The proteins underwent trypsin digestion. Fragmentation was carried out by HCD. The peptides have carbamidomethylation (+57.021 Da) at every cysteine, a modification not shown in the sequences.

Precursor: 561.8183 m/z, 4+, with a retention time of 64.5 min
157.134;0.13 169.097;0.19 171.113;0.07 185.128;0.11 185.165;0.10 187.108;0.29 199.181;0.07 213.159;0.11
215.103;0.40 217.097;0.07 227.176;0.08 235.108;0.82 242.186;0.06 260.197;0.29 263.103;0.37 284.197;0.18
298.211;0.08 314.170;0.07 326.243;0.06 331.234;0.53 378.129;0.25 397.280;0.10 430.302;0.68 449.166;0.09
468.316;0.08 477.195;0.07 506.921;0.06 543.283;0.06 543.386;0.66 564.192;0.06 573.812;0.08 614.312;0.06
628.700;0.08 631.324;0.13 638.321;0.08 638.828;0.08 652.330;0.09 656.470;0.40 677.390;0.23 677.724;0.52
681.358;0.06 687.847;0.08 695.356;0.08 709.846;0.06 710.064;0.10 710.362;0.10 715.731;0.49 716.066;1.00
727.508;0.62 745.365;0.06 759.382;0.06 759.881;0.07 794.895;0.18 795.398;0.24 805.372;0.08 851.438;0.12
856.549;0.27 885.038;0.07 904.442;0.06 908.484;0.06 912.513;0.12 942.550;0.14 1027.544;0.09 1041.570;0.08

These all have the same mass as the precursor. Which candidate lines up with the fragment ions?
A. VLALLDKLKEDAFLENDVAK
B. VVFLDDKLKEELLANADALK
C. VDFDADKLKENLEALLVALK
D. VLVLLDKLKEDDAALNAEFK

C
b and y ions matched to peaks: 4 for A, 3 for B, 15 for C and 2 for D.

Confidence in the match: 0.99
Peak annotations:
- y2+, 260.197
- y3+, 331.234
- y4+, 430.302
- y5+, 543.386
- y6+, 656.470
- y7+, 727.508
- y8+, 856.549
- y18+++, 677.390
- y19+++, 715.731
- b2+, 215.103
- b4+, 477.195
- b8+, 904.442
- b13++, 759.382
- b14++, 794.895
- b15++, 851.438
- y2-H2O+, 242.186
- a2+, 187.108
- internal AL-CO, 157.134
- internal VA, 171.113
- internal AL, 185.128
- internal LV-CO, 185.165
- internal LL-CO, 199.181
- internal LV, 213.159
- internal LL, 227.176
- internal DF-CO, 235.108
- internal DF, 263.103
- internal LVA, 284.197
- internal ALL, 298.211
- internal LEA, 314.170
- internal LLV, 326.243
- internal DFD, 378.129
- internal ALLV, 397.280
- internal DFDA, 449.166
- y18+++ M+1, 677.724
- y19+++ M+1, 716.066
- b13++ M+1, 759.881
- b14++ M+1, 795.398